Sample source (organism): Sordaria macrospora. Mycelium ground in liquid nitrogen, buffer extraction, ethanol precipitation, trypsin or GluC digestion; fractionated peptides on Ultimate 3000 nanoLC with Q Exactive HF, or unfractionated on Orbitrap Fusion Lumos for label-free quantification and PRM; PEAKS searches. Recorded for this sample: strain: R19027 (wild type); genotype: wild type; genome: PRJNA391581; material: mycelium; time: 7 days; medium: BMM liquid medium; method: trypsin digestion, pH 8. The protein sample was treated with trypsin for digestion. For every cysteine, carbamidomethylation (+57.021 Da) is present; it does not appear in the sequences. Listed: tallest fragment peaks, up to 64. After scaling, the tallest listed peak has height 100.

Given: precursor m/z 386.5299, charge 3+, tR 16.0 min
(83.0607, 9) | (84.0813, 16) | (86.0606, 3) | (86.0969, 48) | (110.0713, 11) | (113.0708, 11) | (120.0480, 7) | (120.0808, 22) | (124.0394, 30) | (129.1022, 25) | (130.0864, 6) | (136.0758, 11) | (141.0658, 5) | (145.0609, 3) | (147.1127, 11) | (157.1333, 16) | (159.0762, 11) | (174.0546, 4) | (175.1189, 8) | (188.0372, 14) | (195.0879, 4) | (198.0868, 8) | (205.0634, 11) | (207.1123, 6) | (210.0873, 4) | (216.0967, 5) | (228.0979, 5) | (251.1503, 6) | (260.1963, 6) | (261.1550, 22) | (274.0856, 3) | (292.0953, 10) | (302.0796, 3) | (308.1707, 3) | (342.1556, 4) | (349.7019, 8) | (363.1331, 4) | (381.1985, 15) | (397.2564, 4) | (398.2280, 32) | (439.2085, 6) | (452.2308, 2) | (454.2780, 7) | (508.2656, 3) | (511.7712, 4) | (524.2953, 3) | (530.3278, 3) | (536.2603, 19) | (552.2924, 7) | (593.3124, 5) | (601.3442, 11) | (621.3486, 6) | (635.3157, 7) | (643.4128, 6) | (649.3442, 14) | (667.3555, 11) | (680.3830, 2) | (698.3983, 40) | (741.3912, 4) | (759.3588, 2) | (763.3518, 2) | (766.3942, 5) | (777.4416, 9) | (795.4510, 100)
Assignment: ASGM(ox)PPFGHIK (firm)
Mods: oxidation on M4
Molecular formula: C52H80N14O14S
Precursor error: -1.8 ppm
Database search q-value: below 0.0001
Fragment matches: y7 795.4510 | L/I immonium 86.0969 | y6 698.3983 | y7²⁺ 398.2280 | y1-H2O 129.1022 | F immonium 120.0808 | int. PPFGH 536.2603 | K-NH3 immonium 84.0813 | int. PPFGHI 649.3442 | H immonium 110.0713 | b2 159.0762 | y1 147.1127 | y5 601.3442 | int. GM(ox) 205.0634 | int. SGM(ox) 292.0953 | y6²⁺ 349.7019 | b3-H2O 198.0868 | int. PFGHI 552.2924 | y4 454.2780 | int. PFGH 439.2085 | int. HI 251.1503 | y1-NH3 130.0864 | y2 260.1963 | b3 216.0967 | b2-H2O 141.0658 | b4 363.1331 | int. GH 195.0879 | int. FGH 342.1556 | y3 397.2564 | int. GHI 308.1707 | int. SG 145.0609 | int. SGM(ox)-H2O 274.0856